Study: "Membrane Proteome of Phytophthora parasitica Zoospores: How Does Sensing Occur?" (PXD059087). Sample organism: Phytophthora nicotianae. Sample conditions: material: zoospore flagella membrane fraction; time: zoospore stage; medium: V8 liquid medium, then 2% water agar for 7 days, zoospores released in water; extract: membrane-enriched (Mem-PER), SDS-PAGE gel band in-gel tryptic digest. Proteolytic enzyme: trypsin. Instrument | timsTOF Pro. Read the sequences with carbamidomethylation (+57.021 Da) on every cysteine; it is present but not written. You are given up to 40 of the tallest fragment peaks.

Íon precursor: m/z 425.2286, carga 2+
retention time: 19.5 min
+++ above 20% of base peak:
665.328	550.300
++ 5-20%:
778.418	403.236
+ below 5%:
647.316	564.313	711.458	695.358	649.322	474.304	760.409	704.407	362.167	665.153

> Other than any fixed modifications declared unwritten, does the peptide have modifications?
Negative.

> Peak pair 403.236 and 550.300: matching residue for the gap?
The observed gap, 147.064, agrees with the residue mass of phenylalanine (F), 147.068.

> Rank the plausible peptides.
1. ALDFVER - 99%

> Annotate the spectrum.
| m/z | ion |
|---|---|
| 403.236 | y3 |
| 550.300 | y4 |
| 647.316 | y5-H2O |
| 665.328 | y5 |
| 760.409 | y6-H2O |
| 778.418 | y6 |